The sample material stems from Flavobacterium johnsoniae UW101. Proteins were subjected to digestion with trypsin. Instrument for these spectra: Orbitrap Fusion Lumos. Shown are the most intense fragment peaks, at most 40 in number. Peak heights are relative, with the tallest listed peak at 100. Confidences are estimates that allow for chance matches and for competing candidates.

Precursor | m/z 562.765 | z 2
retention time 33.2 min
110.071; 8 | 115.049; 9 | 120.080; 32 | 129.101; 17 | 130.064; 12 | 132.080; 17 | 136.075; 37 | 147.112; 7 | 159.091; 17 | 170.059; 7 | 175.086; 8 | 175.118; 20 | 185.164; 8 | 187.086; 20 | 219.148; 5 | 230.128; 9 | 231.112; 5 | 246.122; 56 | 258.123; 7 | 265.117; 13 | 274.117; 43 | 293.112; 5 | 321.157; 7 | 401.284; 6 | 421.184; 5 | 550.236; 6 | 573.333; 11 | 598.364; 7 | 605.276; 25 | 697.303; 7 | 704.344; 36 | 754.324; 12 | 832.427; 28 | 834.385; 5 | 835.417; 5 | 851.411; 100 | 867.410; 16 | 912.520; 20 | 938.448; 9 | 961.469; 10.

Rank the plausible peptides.
WALGFSQC(+57.02)R, probability 0.99

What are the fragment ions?
  120.080 immonium F
  159.091 immonium W
  175.118 y1+
  230.128 a2+
  258.123 b2+
  550.236 y4+
  697.303 y5+
  754.324 y6+
  867.410 y7+
  938.448 y8+

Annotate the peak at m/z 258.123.
Identity of m/z 258.123: b2+ - the first 2 residues (WA), charge 1+.

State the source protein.
Candidate alpha-glycosidase Glycoside hydrolase family 31 (Fjoh_4430, A5FBI1), residues 264 to 272.

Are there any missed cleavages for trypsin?
None were missed.